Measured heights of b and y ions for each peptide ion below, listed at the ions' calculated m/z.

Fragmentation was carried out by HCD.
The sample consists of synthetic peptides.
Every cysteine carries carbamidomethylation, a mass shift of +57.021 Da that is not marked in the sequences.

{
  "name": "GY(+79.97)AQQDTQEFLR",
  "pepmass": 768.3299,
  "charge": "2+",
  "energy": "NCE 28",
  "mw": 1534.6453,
  "peaks": {"175.1190": [29, "y1"], "288.2030": [12, "y2"], "301.0584": [67, "b2"], "372.0955": [52, "b3"], "435.2714": [30, "y3"], "500.1541": [35, "b4"], "564.3140": [25, "y4"], "582.7858": [5, "y9++"], "618.3044": [5, "y10++"], "628.2126": [7, "b5"], "692.3726": [22, "y5"], "793.4203": [43, "y6"], "908.4472": [93, "y7"], "1036.5059": [100, "y8"], "1164.5643": [28, "y9"], "1235.6014": [31, "y10"]}
}

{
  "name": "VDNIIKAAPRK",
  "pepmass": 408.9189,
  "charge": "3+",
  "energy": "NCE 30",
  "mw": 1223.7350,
  "peaks": {"215.1026": [9, "b2"], "271.6741": [1, "y5++"], "329.1456": [6, "b3"], "335.7216": [8, "y6++"], "392.2636": [10, "y7++"], "400.2667": [14, "y3"], "442.2296": [2, "b4"], "448.8056": [6, "y8++"], "471.3038": [14, "y4"], "505.8271": [26, "y9++"], "542.3409": [46, "y5"], "563.3406": [100, "y10++"], "670.4359": [35, "y6"], "783.5200": [22, "y7"], "896.6040": [1, "y8"]}
}

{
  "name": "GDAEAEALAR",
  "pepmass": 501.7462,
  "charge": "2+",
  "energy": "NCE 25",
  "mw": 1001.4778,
  "peaks": {"173.0557": [11, "b2"], "175.1190": [5, "y1"], "244.0928": [28, "b3"], "246.1561": [15, "y2"], "315.6821": [1, "y6++"], "359.2401": [14, "y3"], "373.1354": [18, "b4"], "380.2034": [2, "y7++"], "415.7220": [12, "y8++"], "430.2773": [32, "y4"], "444.1725": [9, "b5"], "559.3198": [51, "y5"], "573.2151": [4, "b6"], "630.3569": [100, "y6"], "644.2522": [3, "b7"], "757.3363": [2, "b8"], "759.3995": [27, "y7"], "830.4366": [11, "y8"]}
}

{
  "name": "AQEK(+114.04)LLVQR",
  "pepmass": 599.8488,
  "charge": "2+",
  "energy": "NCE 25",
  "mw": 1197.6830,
  "peaks": {"175.1190": [26, "y1"], "200.1030": [56, "b2"], "286.1454": [2, "b4++"], "303.1775": [59, "y2"], "329.1456": [19, "b3"], "402.2459": [71, "y3"], "435.7796": [4, "y6++"], "500.3009": [47, "y7++"], "515.3300": [66, "y4"], "564.3302": [15, "y8++"], "571.2834": [13, "b4"], "628.4141": [72, "y5"], "684.3675": [28, "b5"], "797.4516": [33, "b6"], "870.5519": [47, "y6"], "896.5200": [30, "b7"], "999.5945": [100, "y7"], "1024.5786": [14, "b8"]}
}